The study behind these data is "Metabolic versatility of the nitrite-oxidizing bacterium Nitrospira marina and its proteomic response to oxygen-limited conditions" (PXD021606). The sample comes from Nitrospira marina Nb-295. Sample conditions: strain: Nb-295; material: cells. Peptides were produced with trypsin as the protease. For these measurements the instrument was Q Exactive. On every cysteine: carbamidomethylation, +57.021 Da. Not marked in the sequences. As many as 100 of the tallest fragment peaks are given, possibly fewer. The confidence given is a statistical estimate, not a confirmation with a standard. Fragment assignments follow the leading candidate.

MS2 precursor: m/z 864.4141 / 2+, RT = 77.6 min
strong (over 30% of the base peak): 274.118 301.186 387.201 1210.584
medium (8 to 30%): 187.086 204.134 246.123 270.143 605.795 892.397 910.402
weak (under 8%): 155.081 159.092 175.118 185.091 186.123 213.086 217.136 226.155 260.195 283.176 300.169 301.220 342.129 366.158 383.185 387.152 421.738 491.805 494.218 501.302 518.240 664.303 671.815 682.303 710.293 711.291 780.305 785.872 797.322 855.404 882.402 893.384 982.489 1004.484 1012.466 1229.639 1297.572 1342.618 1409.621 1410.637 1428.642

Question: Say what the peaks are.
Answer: y3 301.186 | b2 274.118 | b3 387.201 | y11 1210.584 | a2 246.123 | y2 204.134 | y11^2 605.795 | y9 982.489 | b12-H2O 1409.621 | int. PMH 366.158 | y5 501.302 | int. PMHQ 494.218 | precursor-H2O^2 855.404 | int. PMHQTD 710.293 | y2-H2O 186.123 | b4 518.240 | int. WL 300.169 | y3-H2O 283.176 | imm W 159.092 | int. PG 155.081

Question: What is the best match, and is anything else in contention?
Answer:
1. SWLMPMHQTDSLPGK, 99%

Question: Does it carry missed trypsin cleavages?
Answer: Missed cleavages: none.

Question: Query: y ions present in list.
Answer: y2, y3, y5, y9 and y11.

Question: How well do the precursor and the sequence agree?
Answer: The theoretical value, m/z 864.4158, yields a relative error of -2.0 ppm.

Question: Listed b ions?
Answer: b2, b3 and b4.